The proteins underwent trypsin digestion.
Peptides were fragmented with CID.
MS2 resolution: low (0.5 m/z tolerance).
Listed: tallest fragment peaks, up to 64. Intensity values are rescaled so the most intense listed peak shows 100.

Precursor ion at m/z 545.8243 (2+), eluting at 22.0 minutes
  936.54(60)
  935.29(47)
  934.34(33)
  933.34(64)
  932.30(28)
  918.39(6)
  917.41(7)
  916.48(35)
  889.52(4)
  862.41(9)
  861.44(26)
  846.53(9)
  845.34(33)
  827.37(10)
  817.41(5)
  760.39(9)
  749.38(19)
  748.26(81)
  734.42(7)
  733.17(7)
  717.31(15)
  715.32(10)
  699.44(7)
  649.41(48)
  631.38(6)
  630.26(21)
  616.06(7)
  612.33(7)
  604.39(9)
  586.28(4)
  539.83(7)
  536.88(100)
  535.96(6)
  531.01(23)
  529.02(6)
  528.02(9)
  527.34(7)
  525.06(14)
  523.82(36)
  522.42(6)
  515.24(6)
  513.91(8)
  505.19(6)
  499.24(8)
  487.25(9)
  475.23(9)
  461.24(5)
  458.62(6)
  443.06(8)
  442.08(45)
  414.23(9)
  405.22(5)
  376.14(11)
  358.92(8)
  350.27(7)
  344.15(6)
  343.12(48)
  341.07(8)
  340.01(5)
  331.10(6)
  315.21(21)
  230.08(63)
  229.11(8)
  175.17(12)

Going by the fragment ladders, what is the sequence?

Neutral precursor mass: 1089.634 Da, from m/z 545.8243 at charge 2+.

y ions: C-terminus first, starting mass water plus a proton (19.018):
y1 175.17: +156.15 = R
y(n) 461.24: +286.07 = an unresolved gap
y(n) 748.26: +287.02 = a mass that would fit M + R, or T + W
Delta mass, final y ion to intact peptide (MH+): 342.38 = L/I with the terminal +229.16

b-ion series, N-terminus onward, starting at 1.007 (a proton):
b1 343.12: +342.11 = L/I with the terminal +229.16
b2 442.08: +98.96 = V
b4 630.26: +188.18 = a mass that would fit G + M, or S + T
b5 717.31: +87.05 = S
b6 845.34: +128.03 = Q
b7 916.48: +71.14 = A
MH+ - H2O - last b ion: 156.15 = R

Putting the steps together: [TMT6plex]-LV<188.18>SQAR. This is not a full sequence. L = Leu or Ile.

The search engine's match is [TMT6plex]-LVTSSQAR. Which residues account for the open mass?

188.18: TS, 188.080 by calculation
Its calculated mass is 1089.635 Da, and the precursor gives 1089.634.

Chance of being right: 98%
Ion assignments:
175.17: y1
461.24: y4
748.26: y7
343.12: b1
442.08: b2
630.26: b4
717.31: b5
845.34: b6
916.48: b7
612.33: b4-H2O
699.44: b5-H2O
827.37: b6-H2O
315.21: a1
414.23: a2
515.24: a3
817.41: a6
536.88: parent-H2O++
443.06: b2 isotope
631.38: b4 isotope
749.38: y7 isotope
846.53: b6 isotope
917.41: b7 isotope